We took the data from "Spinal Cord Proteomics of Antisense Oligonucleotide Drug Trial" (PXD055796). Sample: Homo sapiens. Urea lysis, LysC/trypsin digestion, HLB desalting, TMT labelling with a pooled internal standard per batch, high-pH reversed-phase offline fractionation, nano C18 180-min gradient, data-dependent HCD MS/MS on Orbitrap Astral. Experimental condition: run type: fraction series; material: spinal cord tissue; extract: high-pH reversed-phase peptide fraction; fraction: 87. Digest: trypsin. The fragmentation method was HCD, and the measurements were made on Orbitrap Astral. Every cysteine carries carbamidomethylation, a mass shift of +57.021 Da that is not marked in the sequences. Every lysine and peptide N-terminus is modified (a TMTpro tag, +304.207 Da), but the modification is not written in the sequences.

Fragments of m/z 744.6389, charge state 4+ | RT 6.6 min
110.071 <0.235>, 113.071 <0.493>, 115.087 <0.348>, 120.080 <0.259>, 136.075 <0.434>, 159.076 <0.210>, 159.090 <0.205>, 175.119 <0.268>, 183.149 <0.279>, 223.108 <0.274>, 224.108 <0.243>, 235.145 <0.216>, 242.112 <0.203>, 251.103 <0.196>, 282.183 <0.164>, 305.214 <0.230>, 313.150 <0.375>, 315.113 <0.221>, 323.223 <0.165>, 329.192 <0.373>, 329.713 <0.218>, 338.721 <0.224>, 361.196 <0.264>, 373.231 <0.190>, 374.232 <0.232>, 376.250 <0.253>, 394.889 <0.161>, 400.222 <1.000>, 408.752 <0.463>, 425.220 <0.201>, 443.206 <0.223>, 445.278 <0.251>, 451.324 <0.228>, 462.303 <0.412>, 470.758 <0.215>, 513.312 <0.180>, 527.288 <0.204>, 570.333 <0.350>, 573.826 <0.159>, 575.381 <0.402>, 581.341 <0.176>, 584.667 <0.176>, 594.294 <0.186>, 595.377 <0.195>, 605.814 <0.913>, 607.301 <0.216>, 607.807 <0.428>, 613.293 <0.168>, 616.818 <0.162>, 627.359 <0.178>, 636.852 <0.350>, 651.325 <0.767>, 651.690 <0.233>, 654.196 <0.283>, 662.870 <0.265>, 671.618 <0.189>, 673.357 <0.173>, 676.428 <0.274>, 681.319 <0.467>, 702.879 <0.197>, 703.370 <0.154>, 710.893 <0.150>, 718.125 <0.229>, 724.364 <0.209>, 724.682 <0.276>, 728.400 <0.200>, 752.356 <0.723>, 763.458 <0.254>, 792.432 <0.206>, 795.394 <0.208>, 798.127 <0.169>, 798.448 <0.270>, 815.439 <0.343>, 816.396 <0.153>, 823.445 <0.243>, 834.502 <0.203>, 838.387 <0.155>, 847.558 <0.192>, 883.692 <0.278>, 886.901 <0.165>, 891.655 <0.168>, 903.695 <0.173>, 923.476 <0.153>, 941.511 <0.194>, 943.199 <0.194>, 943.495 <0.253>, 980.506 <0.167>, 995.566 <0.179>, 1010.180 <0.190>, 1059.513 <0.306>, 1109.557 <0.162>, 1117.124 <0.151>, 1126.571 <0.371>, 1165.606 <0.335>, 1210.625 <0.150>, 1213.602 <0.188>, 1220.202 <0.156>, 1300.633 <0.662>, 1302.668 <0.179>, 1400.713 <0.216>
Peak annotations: imm. H (110.071), imm. W (159.090), y1+ (175.119), intact tag (305.214), b1+ (376.250), b6++ (400.222), b2+ (513.312), y4-NH3+ (527.288), b9++ (605.814), y5+ (673.357), b11++ (710.893), b5+ (728.400), y7+ (815.439), y8+ (943.495), b9+ (1210.625), y26++ (1300.633)
Best hit: AHSGAAPWQPLAAPSGASAQAAEQLQR (0.90)
PTMs: only the fixed ones; Formula: C123[13C]7H204N38[15N]2O40; Mass error: -2.3 ppm; Share of listed intensity explained: 20%; Backbone bonds with an ion: 10 of 26; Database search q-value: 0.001; Source protein: Interleukin-1 receptor-associated kinase 1 (IRAK1, P51617); Location: 554-580; Organism: Homo sapiens; Measured neutral mass: 2974.526 Da; Order taken from the database: S3-A5, P7-Q9, P10-L11, A12-A19, E23-Q26